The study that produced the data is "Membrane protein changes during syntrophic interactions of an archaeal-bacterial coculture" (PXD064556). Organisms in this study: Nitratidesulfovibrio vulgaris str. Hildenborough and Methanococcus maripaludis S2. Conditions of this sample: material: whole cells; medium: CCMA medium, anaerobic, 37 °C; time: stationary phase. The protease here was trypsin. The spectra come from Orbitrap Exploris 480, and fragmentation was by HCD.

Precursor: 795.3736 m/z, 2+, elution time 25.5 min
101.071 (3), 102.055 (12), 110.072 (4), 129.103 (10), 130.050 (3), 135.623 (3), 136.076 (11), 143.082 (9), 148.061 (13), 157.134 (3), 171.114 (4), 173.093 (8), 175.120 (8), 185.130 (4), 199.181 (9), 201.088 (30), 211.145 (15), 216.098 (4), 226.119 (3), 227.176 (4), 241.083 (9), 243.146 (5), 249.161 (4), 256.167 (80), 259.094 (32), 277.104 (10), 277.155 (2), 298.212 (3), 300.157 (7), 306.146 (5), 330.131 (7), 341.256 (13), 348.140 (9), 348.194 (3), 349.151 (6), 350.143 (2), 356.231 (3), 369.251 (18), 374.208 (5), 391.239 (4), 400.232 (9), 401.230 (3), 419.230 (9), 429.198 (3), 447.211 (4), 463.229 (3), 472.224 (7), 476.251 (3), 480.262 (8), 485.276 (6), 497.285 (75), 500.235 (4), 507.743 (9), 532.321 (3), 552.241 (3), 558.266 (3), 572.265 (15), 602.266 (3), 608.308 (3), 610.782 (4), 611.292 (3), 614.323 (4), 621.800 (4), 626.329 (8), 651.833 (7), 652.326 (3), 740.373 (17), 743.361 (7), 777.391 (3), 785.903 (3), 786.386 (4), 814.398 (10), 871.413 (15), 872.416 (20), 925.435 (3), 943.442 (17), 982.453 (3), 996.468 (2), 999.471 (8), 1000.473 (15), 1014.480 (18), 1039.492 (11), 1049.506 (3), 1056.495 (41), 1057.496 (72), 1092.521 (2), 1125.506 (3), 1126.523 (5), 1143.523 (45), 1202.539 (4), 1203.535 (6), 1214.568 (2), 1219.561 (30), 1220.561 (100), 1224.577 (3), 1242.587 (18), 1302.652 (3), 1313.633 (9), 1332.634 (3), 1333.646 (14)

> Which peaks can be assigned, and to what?
102.055 Imm-E; 130.050 y1-18; 148.061 y1; 226.119 b2-17; 243.146 b2; 259.094 y2-18; 277.104 y2; 300.157 internal AEV; 330.131 y3-18; 348.140 y3; 356.231 b3; 429.198 y4-18; 447.211 y4; 472.224 b8^2; 485.276 b4; 507.743 b9^2; 572.265 b10^2; 614.323 b5; 621.800 b11^2; 743.361 b6; 814.398 b7; 925.435 b8-18; 943.442 b8; 996.468 b9-18; 1014.480 b9; 1125.506 b10-18; 1143.523 b10; 1224.577 b11-18; 1242.587 b11; 1313.633 b12

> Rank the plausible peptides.
NKIEEEAEAEVAEE, probable
Likely co-fragmented peptide: AALIYGQMNEPPGAR, charge 2, m/z 794.41; its peaks: 143.082 b2; 175.120 y1; 256.167 b3; 369.251 b4; 400.232 y4; 497.285 y5; 626.329 y6; 740.373 y7; 871.413 y8; 999.471 y9; 1056.495 y10; 1219.561 y11